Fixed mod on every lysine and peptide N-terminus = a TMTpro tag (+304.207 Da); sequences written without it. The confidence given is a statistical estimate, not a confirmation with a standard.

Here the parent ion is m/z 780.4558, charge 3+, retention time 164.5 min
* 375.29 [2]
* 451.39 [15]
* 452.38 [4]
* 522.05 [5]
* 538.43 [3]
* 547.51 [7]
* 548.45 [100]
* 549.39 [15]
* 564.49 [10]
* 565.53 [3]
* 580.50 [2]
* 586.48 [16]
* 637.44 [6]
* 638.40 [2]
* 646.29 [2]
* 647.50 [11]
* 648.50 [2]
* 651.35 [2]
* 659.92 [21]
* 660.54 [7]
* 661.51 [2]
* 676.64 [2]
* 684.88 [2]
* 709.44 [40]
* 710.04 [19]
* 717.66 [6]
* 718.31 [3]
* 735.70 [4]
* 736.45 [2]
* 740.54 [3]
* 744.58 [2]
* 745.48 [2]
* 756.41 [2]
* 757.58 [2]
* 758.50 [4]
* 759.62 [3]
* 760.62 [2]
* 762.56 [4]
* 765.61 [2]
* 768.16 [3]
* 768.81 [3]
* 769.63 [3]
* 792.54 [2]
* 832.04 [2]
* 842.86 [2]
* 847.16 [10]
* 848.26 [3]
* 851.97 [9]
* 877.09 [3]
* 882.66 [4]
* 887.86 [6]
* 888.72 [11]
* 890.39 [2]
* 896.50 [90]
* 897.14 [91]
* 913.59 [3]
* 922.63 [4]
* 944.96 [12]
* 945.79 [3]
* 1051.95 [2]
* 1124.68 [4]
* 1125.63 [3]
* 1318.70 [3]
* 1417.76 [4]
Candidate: GPVELLEEFVFQVPK - 90%
Elemental formula: C99[13C]14H177N19[15N]4O29 | Precursor mass error: +0.9 ppm | Cleavages seen: 8 of 14 | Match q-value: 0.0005 | Species: Homo sapiens | Precursor neutral mass: 2338.346 Da | Residues the ladder does not order: G1-L6, F11-Q12
Identified fragments:
m/z 548.45: y2
m/z 896.50: b13^2+
m/z 709.44: b10^2+
m/z 659.92: b9^2+
m/z 586.48: b8^2+
m/z 451.39: y1
m/z 549.39: y2 M+1
m/z 944.96: b14^2+
m/z 647.50: y3
m/z 847.16: b12^2+
m/z 522.05: b7^2+
m/z 922.63: y5
m/z 1417.76: b10
m/z 758.50: y4-NH3
m/z 452.38: y1 M+1
m/z 913.59: b6
m/z 1318.70: b9
m/z 648.50: y3 M+1

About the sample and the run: The sample was taken from Homo sapiens. The sample: strain: HEK293T; material: cultured cells; extract: AHA-labelled newly synthesized proteins, streptavidin enrichment. Proteins were cut into peptides with trypsin. Run on Orbitrap Fusion Lumos, fragmented with CID. Fragments were measured at unit resolution, so match them within 0.5 m/z.